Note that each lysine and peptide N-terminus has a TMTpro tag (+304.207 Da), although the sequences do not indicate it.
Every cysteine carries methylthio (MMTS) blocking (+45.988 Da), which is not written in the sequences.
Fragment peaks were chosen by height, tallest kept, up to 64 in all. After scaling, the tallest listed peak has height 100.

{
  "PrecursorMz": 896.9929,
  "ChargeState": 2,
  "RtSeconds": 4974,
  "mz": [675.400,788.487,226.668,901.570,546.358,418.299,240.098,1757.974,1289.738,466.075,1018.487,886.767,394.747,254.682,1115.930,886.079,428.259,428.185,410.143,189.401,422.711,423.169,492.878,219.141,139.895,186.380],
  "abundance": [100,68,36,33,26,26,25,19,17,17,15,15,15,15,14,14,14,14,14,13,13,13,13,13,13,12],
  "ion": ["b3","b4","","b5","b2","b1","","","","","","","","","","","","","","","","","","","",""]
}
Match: IQEIIEQLDVTTS (0.75)

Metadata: The analysed material came from Homo sapiens. The sample: strain: LNCaP; material: nuclear lysate. Peptides were produced with trypsin as the protease. Peptides were fragmented with HCD and the spectra were recorded on Orbitrap Exploris 480.